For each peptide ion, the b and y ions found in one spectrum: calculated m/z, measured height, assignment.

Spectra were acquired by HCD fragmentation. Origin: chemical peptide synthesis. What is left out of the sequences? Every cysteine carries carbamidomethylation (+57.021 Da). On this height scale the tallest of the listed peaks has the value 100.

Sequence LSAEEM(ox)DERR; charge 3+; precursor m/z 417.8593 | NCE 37
166.11 / 24 y2²⁺
175.12 / 99 y1
201.12 / 22 b2
230.63 / 100 y3²⁺
288.15 / 9 y4²⁺
331.22 / 41 y2
361.67 / 8 y5²⁺
426.19 / 9 y6²⁺
460.26 / 30 y3
490.71 / 7 y7²⁺
526.23 / 13 y8²⁺
569.74 / 24 y9²⁺
575.29 / 6 y4

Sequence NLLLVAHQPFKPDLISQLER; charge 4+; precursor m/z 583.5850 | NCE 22
228.13 / 14 b2
316.67 / 3 y5²⁺
341.22 / 8 b3
417.25 / 1 y3
454.30 / 1 b4
535.80 / 1 y9²⁺
545.30 / 1 y4
569.98 / 1 y14³⁺
593.66 / 6 y15³⁺
626.68 / 11 y16³⁺
632.34 / 8 y5
664.37 / 43 y17³⁺
702.07 / 100 y18³⁺
721.90 / 6 y12²⁺
737.41 / 1 b13²⁺
739.76 / 3 y19³⁺
745.42 / 1 y6
785.93 / 1 y13²⁺
793.96 / 5 b14²⁺
850.50 / 1 b15²⁺
889.98 / 1 y15²⁺

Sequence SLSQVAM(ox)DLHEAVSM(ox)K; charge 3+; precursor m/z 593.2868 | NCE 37
147.11 / 46 y1
201.12 / 100 b2
288.16 / 15 b3
294.15 / 18 y2
381.18 / 44 y3
409.20 / 16 y7²⁺
465.74 / 13 y8²⁺
480.25 / 15 y4
523.25 / 6 y9²⁺
551.29 / 25 y5
596.77 / 16 y10²⁺
632.29 / 44 y11²⁺
680.33 / 31 y6
681.82 / 25 y12²⁺
817.39 / 39 y7
930.47 / 16 y8
1045.50 / 20 y9
1192.53 / 8 y10
1263.57 / 11 y11